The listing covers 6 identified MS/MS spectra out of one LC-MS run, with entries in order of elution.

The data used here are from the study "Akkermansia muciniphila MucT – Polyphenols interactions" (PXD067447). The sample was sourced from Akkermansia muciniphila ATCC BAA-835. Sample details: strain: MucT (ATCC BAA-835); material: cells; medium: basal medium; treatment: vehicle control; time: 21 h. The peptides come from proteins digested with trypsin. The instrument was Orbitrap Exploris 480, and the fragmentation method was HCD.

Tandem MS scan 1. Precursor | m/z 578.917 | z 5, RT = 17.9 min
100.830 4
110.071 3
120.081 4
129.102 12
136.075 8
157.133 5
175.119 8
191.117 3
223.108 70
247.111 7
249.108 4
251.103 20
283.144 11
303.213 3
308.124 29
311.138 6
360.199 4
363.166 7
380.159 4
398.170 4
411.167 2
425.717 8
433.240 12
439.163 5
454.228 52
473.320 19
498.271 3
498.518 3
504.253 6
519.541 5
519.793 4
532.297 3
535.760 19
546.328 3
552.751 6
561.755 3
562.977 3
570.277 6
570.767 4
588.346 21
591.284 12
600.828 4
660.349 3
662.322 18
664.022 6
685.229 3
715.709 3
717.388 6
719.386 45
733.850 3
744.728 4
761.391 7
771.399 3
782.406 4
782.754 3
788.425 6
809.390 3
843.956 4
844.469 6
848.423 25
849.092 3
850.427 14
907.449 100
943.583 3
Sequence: AIEKKGEGIHHIAFKTNDIAGNISQAK
Match probability: 0.90
Other candidates: none close
Source protein: Methylmalonyl-CoA epimerase (Amuc_0200, B2UM95); Organism: Akkermansia muciniphila; Precursor neutral mass: 2889.549 Da
Assignments: 433.240 y4, 546.328 y5 +I, 717.388 y7 +GN, 788.425 y8 +A, 532.297 b10(2+), 600.828 b11(2+) +H, 664.022 b18(3+), 129.102 y1-H2O, 771.399 y8-NH3, 157.133 a2, 110.071 immonium H, 120.081 immonium F
Further peaks fit a co-eluting peptide: YFSVASGGGTGR/2 at m/z 579.78, with 175.119 y1, 311.138 b2, 398.170 b3, 504.253 y6, 591.284 y7, 662.322 y8, 761.391 y9, 848.423 y10

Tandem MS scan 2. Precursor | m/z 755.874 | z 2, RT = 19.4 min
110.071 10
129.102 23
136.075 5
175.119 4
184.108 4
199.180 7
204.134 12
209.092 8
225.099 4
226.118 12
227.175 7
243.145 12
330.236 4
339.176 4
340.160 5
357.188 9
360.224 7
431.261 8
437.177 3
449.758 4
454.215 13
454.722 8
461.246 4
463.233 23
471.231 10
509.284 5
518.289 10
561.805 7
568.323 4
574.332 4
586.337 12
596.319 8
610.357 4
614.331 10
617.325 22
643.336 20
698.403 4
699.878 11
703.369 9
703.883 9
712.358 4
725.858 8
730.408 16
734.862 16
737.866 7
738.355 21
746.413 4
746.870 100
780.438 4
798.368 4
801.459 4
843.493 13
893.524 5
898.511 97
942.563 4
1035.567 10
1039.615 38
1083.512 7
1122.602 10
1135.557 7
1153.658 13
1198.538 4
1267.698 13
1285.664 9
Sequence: RRDREPDIGFYS
Match probability: 0.90
Other candidates: none close
Source protein: Uncharacterized protein (Amuc_1936, B2UNN3); Organism: Akkermansia muciniphila; Precursor neutral mass: 1509.733 Da
Assignments: 798.368 y7, 1083.512 y9 +RE, 1198.538 y10 +D, 463.233 b7(2+), 454.722 b7-NH3(2+), 746.870 parent-H2O(2+), 136.075 immonium Y

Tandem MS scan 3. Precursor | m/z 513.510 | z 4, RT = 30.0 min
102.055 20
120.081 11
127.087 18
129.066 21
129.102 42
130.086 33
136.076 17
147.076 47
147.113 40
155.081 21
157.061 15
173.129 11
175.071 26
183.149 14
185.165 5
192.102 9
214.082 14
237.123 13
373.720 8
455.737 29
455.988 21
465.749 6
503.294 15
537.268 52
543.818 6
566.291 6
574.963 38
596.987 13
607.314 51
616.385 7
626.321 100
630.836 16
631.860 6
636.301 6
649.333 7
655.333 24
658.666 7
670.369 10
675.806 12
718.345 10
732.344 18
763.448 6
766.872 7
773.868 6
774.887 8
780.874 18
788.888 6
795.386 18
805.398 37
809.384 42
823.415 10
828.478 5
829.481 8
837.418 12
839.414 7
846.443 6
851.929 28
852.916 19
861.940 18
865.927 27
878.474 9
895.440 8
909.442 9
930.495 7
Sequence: SSGPISFDRGWDRMAGAIK
Match probability: 0.90
Other candidates: none close
Source protein: Vitamin B12-dependent ribonucleotide reductase (Amuc_1970, B2UNR7); Organism: Akkermansia muciniphila; Precursor neutral mass: 2050.011 Da
Assignments: 147.113 y1 +K, 373.720 y7(2+), 630.836 y11(2+), 805.398 y14(2+) +SFD, 537.268 y14(3+), 861.940 y15(2+) +I, 574.963 y15(3+), 607.314 y16(3+) +P, 455.737 y16(4+), 626.321 y17(3+) +G, 655.333 y18(3+) +S, 175.071 b2 +SS, 129.102 y1-H2O, 130.086 y1-NH3, 157.061 b2-H2O, 214.082 b3-H2O, 147.076 a2, 127.087 internal-GP-CO, 129.066 internal-AG, 155.081 internal-GP, 120.081 immonium F, 455.988 y16(4+)+i

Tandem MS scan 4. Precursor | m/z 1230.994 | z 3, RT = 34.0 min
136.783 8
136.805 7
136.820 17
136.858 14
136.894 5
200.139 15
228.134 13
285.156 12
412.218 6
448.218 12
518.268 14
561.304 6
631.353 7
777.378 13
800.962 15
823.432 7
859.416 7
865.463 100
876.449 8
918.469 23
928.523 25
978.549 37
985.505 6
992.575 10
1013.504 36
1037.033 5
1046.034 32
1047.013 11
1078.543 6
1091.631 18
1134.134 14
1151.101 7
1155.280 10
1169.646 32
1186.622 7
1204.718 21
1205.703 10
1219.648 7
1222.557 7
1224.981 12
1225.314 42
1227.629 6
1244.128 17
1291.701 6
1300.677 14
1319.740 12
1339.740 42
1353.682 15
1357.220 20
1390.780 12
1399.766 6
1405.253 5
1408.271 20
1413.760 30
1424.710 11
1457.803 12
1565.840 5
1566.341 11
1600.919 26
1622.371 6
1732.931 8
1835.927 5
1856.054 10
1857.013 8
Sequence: NIGYLTDVHPKDAPGEKPSAPIADLILPHLGANTR
Match probability: 0.99
Other candidates: none close
Source protein: D-3-phosphoglycerate dehydrogenase (Amuc_0705, B2UQ07); Organism: Akkermansia muciniphila; Precursor neutral mass: 3689.960 Da
Assignments: 518.268 y5, 631.353 y6 +L, 865.463 y8 +PH, 978.549 y9 +L, 1091.631 y10 +I, 1204.718 y11 +L, 1319.740 y12 +D, 1390.780 y13 +A, 1600.919 y15 +PI, 800.962 y15(2+), 1856.054 y18 +PSA, 928.523 y18(2+), 992.575 y19(2+) +K, 1134.134 y22(2+) +PGE, 1169.646 y23(2+) +A, 1339.740 y26(2+) +PKD, 1408.271 y27(2+) +H, 1457.803 y28(2+) +V, 1565.840 y30(2+) +TD, 1622.371 y31(2+) +L, 1155.280 y33(3+) +GY, 228.134 b2 +NI, 285.156 b3 +G, 448.218 b4 +Y, 561.304 b5 +L, 777.378 b7 +TD, 876.449 b8 +V, 1013.504 b9 +H, 1353.682 b12 +PKD, 1424.710 b13 +A, 1835.927 b17, 918.469 b17(2+), 1046.034 b20(2+) +PSA, 1151.101 b22(2+) +PI, 1186.622 b23(2+) +A, 1244.128 b24(2+) +D, 1300.677 b25(2+) +L, 1357.220 b26(2+) +I, 1413.760 b27(2+) +L, 1399.766 y27-NH3(2+), 859.416 b8-NH3, 1037.033 b20-H2O(2+), 1405.253 b27-NH3(2+), 200.139 a2, 985.505 a9, 1224.981 parent-H2O(3+), 1225.314 parent-NH3(3+), 412.218 internal-PKDA, 1566.341 y30(2+)+i

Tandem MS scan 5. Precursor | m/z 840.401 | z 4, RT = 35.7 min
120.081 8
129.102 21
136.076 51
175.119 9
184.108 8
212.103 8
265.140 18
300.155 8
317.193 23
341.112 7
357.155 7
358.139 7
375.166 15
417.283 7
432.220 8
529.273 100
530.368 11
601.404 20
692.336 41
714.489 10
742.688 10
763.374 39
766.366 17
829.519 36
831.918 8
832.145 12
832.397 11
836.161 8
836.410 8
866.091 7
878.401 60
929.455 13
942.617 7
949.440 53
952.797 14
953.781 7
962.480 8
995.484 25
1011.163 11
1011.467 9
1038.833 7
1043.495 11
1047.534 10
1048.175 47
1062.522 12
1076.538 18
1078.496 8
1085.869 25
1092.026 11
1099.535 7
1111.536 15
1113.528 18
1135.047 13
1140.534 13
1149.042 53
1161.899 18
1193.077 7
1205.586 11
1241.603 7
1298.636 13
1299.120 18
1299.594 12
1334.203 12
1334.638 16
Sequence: NPYQAMAVYDRLRDGYPGSAALADAYPDAAR
Match probability: 0.90
Other candidates: none close
Source protein: Uncharacterized protein (Amuc_1473, B2UL22); Organism: Akkermansia muciniphila; Precursor neutral mass: 3357.575 Da
Assignments: 175.119 y1 +R, 317.193 y3 +AA, 432.220 y4 +D, 529.273 y5 +P, 265.140 y5(2+), 692.336 y6 +Y, 763.374 y7 +A, 878.401 y8 +D, 949.440 y9 +A, 1062.522 y10 +L, 952.797 y27(3+), 995.484 y28(3+) +Q, 212.103 b2 +NP, 375.166 b3 +Y, 1113.528 b20(2+), 742.688 b20(3+), 1149.042 b21(2+) +A, 766.366 b21(3+), 1205.586 b22(2+) +L, 357.155 b3-H2O, 358.139 b3-NH3, 1140.534 b21-NH3(2+), 184.108 a2, 300.155 internal-LAD, 136.076 immonium Y

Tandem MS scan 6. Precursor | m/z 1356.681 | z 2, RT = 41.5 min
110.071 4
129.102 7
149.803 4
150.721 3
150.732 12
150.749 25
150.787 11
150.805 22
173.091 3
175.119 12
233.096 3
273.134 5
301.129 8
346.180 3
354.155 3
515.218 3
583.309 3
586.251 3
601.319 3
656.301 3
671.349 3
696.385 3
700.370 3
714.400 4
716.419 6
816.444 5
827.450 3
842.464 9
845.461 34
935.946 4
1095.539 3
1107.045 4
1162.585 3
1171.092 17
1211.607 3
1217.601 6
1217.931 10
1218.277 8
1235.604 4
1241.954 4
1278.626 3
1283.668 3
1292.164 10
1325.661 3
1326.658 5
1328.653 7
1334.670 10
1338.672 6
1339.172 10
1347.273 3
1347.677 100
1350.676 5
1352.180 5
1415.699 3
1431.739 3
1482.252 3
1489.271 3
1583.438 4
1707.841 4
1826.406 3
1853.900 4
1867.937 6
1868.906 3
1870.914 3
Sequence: EIEKTLQPWMSVFYDETGAVGRR
Match probability: 0.90
Other candidates: none close
Source protein: glycine--tRNA ligase (Amuc_1774, B2UMN6); Organism: Akkermansia muciniphila; Precursor neutral mass: 2711.347 Da
Assignments: 175.119 y1 +R, 716.419 y7, 845.461 y8 +E, 1870.914 y16, 935.946 y16(2+), 1107.045 y19(2+) +TLQ, 1171.092 y20(2+) +K, 1235.604 y21(2+) +E, 1292.164 y22(2+) +I, 601.319 b5, 714.400 b6 +L, 842.464 b7 +Q, 827.450 y8-H2O, 1162.585 y20-NH3(2+), 583.309 b5-H2O, 696.385 b6-H2O, 1325.661 b11-H2O, 1326.658 b11-NH3, 1347.677 parent-H2O(2+)